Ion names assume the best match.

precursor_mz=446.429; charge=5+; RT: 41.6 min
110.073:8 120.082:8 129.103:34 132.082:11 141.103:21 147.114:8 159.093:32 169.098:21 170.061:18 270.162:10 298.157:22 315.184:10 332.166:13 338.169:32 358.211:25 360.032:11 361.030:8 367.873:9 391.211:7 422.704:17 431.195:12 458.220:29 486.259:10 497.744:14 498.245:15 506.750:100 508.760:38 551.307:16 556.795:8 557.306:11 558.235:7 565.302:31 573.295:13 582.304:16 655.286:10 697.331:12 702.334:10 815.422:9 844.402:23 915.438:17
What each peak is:
ion	m/z
y9^2	506.750
b8^2	508.760
y1-H2O	129.103
y9^3	338.169
immonium W	159.093
b9^2	565.302
y8^2	458.220
y3	358.211
y7	844.402
b2-NH3	298.157
internal PA	169.098
internal PA-CO	141.103
y7^2	422.704
y8	915.438
y5	582.304
y9-H2O^2+i	498.245
y9-H2O^2	497.744
y6	697.331
internal PAFD	431.195
internal PAFDHS	655.286
b2	315.184
internal KEDL	486.259
immonium F	120.082
y1	147.114
immonium H	110.073
Possible peptides:
  WKELSKEDLSPAFDHSPNK	confident
PTMs: none
Monoisotopic mass: 2227.0909 Da
From protein: Tyrosine-protein phosphatase non-receptor type 2 (PTPN2, P17706)
Position in protein: 289-307
Precursor neutral mass: 2227.109 Da
Stretches of unproven order: W1-K2, E3-D8, H15-S16, P17-N18

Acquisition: Sample species: Homo sapiens. Protease used: trypsin. Method used for fragmentation: HCD.